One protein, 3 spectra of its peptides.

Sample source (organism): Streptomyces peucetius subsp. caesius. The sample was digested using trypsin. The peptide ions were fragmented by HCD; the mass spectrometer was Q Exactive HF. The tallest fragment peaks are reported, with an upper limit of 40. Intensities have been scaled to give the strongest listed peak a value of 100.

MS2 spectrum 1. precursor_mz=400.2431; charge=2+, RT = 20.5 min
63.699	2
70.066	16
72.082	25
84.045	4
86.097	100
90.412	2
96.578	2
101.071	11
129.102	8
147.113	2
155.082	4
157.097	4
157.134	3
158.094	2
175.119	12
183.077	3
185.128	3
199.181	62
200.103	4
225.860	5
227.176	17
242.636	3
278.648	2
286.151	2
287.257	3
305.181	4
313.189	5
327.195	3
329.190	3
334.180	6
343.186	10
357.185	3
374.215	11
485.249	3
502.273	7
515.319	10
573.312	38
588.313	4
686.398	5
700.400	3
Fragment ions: y1 +R at 175.119, y3 +AQ at 374.215, y4 +Q at 502.273, y5 +A at 573.312, y6 +L at 686.398, b2 +LL at 227.176, y1-NH3 at 158.094, y2-NH3 at 286.151, y3-NH3 at 357.185, y4-NH3 at 485.249, y5-NH3++ at 278.648, a2 at 199.181, LA-CO internal at 157.134, LA internal at 185.128, AQ internal at 200.103, LAQ internal at 313.189, imm. Q-NH3 at 84.045, imm. L/I at 86.097, imm. Q at 101.071
Proposed sequence: LLAQAQR [99%]

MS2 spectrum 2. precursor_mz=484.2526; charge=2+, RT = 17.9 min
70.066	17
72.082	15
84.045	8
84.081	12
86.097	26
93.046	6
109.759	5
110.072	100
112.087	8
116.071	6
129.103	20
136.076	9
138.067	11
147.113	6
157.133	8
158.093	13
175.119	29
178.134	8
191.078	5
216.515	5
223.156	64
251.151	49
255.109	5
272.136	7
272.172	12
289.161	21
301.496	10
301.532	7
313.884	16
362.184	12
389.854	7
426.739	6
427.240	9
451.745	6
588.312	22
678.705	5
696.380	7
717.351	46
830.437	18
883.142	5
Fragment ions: y1 +R at 175.119, y2 +N at 289.161, y5 +AVE at 588.312, y6 +E at 717.351, y7 +L at 830.437, b2 +HL at 251.151, y1-NH3 at 158.093, y2-NH3 at 272.136, b3-H2O at 362.184, a2 at 223.156, imm. V at 72.082, imm. E-H2O at 84.045, imm. L/I at 86.097, imm. H at 110.072, imm. R-NH3 at 112.087
Proposed sequence: HLEAVENR [99%]

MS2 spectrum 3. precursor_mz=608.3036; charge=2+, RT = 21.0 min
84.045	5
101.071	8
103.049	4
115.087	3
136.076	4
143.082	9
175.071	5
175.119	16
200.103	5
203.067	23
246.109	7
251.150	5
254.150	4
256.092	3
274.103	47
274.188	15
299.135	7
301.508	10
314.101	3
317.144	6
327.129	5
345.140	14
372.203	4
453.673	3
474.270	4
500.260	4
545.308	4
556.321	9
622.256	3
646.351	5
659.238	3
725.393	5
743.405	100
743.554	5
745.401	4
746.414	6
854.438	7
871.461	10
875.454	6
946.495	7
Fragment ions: y1 +R at 175.119, y2 +V at 274.188, y4 +AE at 474.270, y5 +A at 545.308, y6 +T at 646.351, y7 +P at 743.405, y7++ at 372.203, y8 +Q at 871.461, b2 +SD at 203.067, b3 +A at 274.103, b4 +A at 345.140, y7-H2O at 725.393, y8-NH3 at 854.438, b3-H2O at 256.092, b4-H2O at 327.129, a2 at 175.071, a3 at 246.109, a4 at 317.144, AA-CO internal at 115.087, AA internal at 143.082, AQ internal at 200.103, imm. E-H2O at 84.045, imm. Q at 101.071
Proposed sequence: SDAAQPTAAEVR [99%]

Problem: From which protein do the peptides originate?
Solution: Uncharacterized protein (OGH68_07040, A0ABY6I5I3).

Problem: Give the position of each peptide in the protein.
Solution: SDAAQPTAAEVR (2-13), HLEAVENR (26-33), LLAQAQR (106-112).

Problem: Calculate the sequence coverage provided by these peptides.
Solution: The peptides include 27 of the 219 residues of the protein (12%).